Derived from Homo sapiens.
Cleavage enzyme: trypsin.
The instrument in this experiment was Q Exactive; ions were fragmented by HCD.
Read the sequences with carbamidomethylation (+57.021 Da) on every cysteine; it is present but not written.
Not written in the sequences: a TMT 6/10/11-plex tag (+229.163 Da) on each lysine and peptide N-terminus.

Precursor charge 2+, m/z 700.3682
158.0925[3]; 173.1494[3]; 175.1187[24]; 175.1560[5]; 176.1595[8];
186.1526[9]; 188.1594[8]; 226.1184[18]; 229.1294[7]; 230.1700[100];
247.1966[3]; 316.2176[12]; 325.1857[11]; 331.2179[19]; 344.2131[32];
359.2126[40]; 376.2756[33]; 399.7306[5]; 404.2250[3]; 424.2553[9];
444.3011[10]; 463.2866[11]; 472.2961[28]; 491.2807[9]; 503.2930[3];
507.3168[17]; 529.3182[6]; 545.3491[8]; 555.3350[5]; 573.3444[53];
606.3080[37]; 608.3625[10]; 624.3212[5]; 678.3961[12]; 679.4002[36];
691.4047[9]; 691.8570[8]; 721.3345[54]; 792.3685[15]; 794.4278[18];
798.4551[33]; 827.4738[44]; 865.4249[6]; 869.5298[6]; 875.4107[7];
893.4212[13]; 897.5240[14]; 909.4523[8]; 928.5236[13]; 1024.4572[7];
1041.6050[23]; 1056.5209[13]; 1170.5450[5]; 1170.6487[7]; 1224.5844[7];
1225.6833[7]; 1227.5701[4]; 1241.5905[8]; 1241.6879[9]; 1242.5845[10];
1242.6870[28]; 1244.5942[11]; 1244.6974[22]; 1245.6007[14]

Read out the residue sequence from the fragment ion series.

The precursor sits at m/z 700.3682 with charge 2+, so the neutral mass is 1398.722 Da.

y ladder, starting at 19.018 for water plus a proton, read from the C-terminus:
y1 376.2756: +357.2578 = K(+229.16)
y2 507.3168: +131.0412 = M
y3 608.3625: +101.0457 = T
y4 679.4002: +71.0377 = A
y5 794.4278: +115.0276 = D
y6 909.4523: +115.0245 = D
y7 1056.5209: +147.0686 = F
From the last y ion to the whole peptide (MH+): 343.21 = N with the terminal +229.16

Starting from a proton (1.007), the b series reads from the N-terminus:
b1 344.2131: +343.2058 = N with the terminal +229.16
b2 491.2807: +147.0676 = F
b3 606.3080: +115.0273 = D
b4 721.3345: +115.0265 = D
b5 792.3685: +71.0340 = A
b6 893.4212: +101.0527 = T
b7 1024.4572: +131.0360 = M
The whole peptide (MH+ - H2O) lies 357.26 above the last b ion, matching K(+229.16)

The match is the peptide NFDDATMK. Its calculated mass is 1398.722 Da.

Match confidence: 0.99
Peak assignments: 230.17 (cleaved tag); 721.33 (b4); 606.31 (b3); 679.40 (y4); 376.28 (y1); 344.21 (b1); 794.43 (y5); 507.32 (y2); 792.37 (b5); 893.42 (b6); 1056.52 (y7); 316.22 (a1); 463.29 (a2); 608.36 (y3); 491.28 (b2); 691.86 (precursor-NH3(2+)); 909.45 (y6); 1024.46 (b7); 875.41 (b6-H2O); 865.42 (a6)
Looks chimeric with: ELTPQVVSAAR, 2+, precursor 700.41. Ions: 175.12 (y1); 404.23 (y4); 472.30 (b2); 503.29 (y5); 573.34 (b3); 798.46 (b5); 827.47 (y8); 897.52 (b6); 928.52 (y9); 1041.61 (y10)